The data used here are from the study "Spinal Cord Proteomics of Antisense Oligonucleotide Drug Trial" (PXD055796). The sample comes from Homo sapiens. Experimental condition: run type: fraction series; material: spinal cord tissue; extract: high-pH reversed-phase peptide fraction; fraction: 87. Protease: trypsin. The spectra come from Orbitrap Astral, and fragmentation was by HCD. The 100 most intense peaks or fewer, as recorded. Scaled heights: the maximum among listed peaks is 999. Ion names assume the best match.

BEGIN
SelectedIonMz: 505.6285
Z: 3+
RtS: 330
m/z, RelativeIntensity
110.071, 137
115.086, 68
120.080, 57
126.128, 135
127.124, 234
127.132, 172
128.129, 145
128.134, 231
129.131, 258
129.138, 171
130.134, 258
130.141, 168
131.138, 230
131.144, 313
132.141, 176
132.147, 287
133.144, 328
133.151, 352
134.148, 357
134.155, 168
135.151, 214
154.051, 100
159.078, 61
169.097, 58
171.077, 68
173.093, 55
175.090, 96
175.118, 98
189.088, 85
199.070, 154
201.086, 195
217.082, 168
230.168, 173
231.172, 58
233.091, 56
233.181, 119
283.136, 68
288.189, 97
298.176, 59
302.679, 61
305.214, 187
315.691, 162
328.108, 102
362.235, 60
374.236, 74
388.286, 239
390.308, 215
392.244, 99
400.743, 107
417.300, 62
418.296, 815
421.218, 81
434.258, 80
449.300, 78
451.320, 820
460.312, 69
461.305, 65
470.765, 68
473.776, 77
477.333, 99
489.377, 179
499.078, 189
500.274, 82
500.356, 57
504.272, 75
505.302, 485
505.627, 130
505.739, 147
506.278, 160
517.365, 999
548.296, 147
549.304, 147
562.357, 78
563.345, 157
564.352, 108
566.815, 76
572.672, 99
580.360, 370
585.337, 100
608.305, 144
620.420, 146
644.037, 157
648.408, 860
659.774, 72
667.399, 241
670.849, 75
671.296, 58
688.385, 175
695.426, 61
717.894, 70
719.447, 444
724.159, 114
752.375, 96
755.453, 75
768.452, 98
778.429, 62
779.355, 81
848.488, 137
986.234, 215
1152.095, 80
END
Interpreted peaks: {"451.320": "y(1)", "580.360": "y(2)", "667.399": "y(3)", "549.304": "y(7)^2", "418.296": "b(1)", "517.365": "b(2)", "648.408": "b(3)", "719.447": "b(4)", "848.488": "b(5)", "562.357": "y(2)-H2O", "563.345": "y(2)-NH3", "778.429": "y(4)-H2O", "390.308": "a(1)", "489.377": "a(2)", "620.420": "a(3)", "505.627": "parent^3", "173.093": "internal-AE-CO", "189.088": "internal-ES-CO", "199.070": "internal-ES-H2O", "201.086": "internal-AE", "217.082": "internal-ES", "305.214": "tag ion", "126.128": "reporter ion", "127.124": "reporter ion", "127.132": "reporter ion", "128.129": "reporter ion", "128.134": "reporter ion", "129.131": "reporter ion", "129.138": "reporter ion", "130.134": "reporter ion", "130.141": "reporter ion", "131.138": "reporter ion", "131.144": "reporter ion", "132.141": "reporter ion", "132.147": "reporter ion", "133.144": "reporter ion", "133.151": "reporter ion", "134.148": "reporter ion", "134.155": "reporter ion", "135.151": "reporter ion", "564.352": "y(2)-NH3 M+1"}
ID: [+304.2071]-LVMAESEK[+304.2071] [0.99]
Share of listed intensity explained: 64%
Cleavages seen: 7 of 7
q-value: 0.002
Protein's organism: Homo sapiens
Stretches of unproven order: none